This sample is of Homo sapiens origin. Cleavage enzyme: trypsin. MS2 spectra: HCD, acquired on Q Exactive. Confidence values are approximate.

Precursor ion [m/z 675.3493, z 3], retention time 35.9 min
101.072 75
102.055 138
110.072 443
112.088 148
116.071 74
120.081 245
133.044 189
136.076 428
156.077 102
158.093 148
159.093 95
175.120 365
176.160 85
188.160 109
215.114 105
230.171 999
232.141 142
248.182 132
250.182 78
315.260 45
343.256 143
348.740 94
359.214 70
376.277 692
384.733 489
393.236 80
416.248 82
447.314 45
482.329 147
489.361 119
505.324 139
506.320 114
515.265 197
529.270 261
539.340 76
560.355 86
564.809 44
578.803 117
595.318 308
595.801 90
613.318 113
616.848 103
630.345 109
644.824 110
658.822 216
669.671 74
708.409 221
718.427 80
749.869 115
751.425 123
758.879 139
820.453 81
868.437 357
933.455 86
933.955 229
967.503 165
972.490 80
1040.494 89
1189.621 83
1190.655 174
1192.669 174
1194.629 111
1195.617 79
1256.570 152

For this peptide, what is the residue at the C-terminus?
Arginine, symbol R.

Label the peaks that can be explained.
175.120: y1 | 232.141: y2 | 595.318: y5 | 708.409: y6 | 868.437: y7 | 967.503: y8 | 1256.570: y10 | 343.256: b1 | 250.182: b2++ | 384.733: b5++ | 529.270: b7++ | 578.803: b8++ | 658.822: b9++ | 758.879: b11++ | 158.093: y1-NH3 | 215.114: y2-NH3 | 482.329: b2-NH3 | 751.425: b5-NH3 | 1040.494: b7-NH3 | 749.869: b11-H2O++ | 315.260: a1 | 669.671: parent-NH3+++ | 102.055: imm(E) | 112.088: imm(R-NH3) | 133.044: imm(C(cam)) | 136.076: imm(Y) | 230.171: whole tag

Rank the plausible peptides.
(+229.16)-LRPGDC(+57.02)EVC(+57.02)ISYLGR (confident, 99%)

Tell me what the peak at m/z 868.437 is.
At m/z 868.437: y7, corresponding to the last 7 residues (CISYLGR), charge 1+.

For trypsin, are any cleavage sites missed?
None were missed.